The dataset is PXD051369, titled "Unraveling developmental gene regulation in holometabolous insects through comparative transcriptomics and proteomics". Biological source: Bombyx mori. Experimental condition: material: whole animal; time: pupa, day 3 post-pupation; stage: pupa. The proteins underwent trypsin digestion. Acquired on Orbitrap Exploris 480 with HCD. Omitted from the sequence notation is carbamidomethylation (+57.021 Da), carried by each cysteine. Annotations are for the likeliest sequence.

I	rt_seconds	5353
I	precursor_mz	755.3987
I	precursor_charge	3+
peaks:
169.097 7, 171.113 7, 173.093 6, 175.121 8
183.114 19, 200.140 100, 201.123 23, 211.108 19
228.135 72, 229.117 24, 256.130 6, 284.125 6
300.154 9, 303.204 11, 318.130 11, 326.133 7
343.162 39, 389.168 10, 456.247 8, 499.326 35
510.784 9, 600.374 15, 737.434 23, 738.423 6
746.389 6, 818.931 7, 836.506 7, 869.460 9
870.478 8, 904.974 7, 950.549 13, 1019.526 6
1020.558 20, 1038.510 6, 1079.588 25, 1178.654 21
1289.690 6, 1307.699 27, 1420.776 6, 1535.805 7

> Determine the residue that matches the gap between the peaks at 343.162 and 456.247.
The distance between the peaks is 113.085, which fits the residue mass of leucine or isoleucine (L/I), 113.084.

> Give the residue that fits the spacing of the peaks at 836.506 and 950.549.
Measured gap 114.043 versus residue mass 114.043: a match to asparagine (N).

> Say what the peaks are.
a2 at 200.140, b2 at 228.135, b3 at 343.162, y5 at 499.326, y12 at 1307.699, y10 at 1079.588, int. LD at 229.117, int. LD-CO at 201.123, y7 at 737.434, y11 at 1178.654, b2-NH3 at 211.108, y6 at 600.374, y9 at 950.549, int. TTD at 318.130, y3 at 303.204, int. ATTD at 389.168, int. DLA at 300.154, y16^2 at 869.460, b4 at 456.247, y14 at 1535.805, y17^2 at 904.974, b3-NH3 at 326.133, y15^2 at 818.931, y8 at 836.506, int. AT at 173.093, y13 at 1420.776, y12-H2O at 1289.690

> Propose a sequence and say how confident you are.
NLDLATTDIEVENVHTPVGVK 99%